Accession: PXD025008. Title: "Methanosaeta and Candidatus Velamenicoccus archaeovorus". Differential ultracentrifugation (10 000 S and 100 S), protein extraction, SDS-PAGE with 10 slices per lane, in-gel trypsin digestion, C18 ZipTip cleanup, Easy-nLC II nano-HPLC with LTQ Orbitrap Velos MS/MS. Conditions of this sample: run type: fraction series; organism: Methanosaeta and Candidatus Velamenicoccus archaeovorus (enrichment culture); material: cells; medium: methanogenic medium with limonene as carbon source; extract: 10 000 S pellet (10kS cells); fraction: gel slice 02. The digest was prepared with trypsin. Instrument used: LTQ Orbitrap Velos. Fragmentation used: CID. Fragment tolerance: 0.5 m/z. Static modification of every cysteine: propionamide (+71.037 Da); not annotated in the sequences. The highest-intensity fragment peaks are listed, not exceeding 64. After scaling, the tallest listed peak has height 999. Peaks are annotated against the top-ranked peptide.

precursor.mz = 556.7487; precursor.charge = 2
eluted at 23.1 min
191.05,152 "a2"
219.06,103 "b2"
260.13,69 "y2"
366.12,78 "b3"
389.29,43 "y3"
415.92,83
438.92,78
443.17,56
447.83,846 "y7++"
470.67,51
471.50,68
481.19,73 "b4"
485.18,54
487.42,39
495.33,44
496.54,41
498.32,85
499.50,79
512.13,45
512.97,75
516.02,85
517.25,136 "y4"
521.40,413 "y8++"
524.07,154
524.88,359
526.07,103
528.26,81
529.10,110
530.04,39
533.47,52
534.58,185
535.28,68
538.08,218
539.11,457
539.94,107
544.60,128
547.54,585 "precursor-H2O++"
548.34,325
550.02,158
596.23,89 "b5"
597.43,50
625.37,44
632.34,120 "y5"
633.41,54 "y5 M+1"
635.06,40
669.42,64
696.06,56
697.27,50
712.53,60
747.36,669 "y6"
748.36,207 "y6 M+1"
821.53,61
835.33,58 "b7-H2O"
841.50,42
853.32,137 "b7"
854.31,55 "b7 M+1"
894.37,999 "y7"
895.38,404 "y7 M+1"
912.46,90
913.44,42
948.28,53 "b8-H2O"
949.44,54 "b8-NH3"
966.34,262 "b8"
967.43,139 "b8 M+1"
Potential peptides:
1) AFM(+15.99)DDQEIK: 99%
Mods: oxidation on M3
Error: -2.5 ppm
Explained intensity: 59%
Cleavages seen: 8 of 8